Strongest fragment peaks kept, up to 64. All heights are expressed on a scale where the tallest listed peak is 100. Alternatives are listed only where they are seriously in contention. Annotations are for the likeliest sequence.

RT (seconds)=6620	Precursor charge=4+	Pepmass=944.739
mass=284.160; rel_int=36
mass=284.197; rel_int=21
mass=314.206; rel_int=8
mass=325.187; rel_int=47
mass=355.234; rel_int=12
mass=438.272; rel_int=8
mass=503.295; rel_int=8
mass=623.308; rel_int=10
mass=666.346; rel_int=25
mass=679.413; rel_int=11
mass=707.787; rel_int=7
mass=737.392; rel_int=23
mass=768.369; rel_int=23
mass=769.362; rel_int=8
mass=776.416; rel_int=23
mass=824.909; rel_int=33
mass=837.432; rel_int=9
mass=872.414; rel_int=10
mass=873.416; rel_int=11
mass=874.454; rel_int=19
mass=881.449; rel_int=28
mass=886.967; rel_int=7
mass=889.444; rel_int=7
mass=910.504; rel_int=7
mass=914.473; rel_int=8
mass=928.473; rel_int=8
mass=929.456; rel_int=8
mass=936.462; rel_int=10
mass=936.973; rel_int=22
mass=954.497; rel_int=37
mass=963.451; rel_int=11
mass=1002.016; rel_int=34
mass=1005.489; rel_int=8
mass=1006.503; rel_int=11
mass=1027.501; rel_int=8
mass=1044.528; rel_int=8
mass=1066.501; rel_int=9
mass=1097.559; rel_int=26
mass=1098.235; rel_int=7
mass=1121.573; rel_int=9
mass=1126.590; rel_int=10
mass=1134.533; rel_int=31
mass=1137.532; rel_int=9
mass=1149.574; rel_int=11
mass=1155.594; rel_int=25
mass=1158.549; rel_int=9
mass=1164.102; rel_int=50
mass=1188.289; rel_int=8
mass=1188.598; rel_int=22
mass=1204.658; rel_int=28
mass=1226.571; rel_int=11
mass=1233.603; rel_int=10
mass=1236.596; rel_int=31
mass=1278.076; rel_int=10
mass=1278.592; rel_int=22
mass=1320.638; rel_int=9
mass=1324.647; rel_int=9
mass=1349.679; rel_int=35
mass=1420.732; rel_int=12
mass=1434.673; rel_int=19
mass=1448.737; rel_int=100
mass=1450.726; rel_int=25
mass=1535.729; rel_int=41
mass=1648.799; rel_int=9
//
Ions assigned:
| m/z | ion |
|---|---|
| 314.206 | b3 |
| 325.187 | internal-PNL |
| 355.234 | internal-LIQ |
| 438.272 | internal-PNLI |
| 503.295 | y4 |
| 666.346 | y5 |
| 679.413 | internal-PNLIQL |
| 737.392 | y6 |
| 768.369 | y13 2+ |
| 776.416 | y20 3+ |
| 824.909 | y14 2+ |
| 874.454 | y7 |
| 881.449 | y15 2+ |
| 886.967 | b17 2+ |
| 936.462 | y16-H2O 2+ |
| 936.973 | y16-NH3 2+ |
| 1002.016 | y17 2+ |
| 1005.489 | y8 |
| 1134.533 | y9 |
| 1155.594 | y20-NH3 2+ |
| 1164.102 | y20 2+ |
| 1188.289 | y32 3+ |
| 1204.658 | y21-H2O 2+ |
| 1233.603 | y10 |
| 1320.638 | y11 |
| 1349.679 | b13 |
| 1434.673 | y12 |
| 1448.737 | b14 |
| 1535.729 | y13 |
| 1648.799 | y14 |
Assignment: VLTTAGSYVRDDAVPNLIQLITNSVEMHAYTVQR with an M+1 precursor [0.90]
Molecular formula: C165H268N46O53S; Matched intensity: 61%; Backbone bonds with an ion: 17 of 33; Protein match: AP-1 complex subunit gamma-1 (AP1G1, O43747); Residues: 425-458; Species: Homo sapiens; Precursor neutral mass: 3774.927 Da (M+1 peak)

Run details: Biological source: Homo sapiens. The sample: material: lung tissue; clinical group: lung adenocarcinoma tumor; method: nanoLC-MS/MS, Q Exactive Plus, data-dependent, label-free. The proteins were cleaved with trypsin. Ion dissociation was performed by HCD.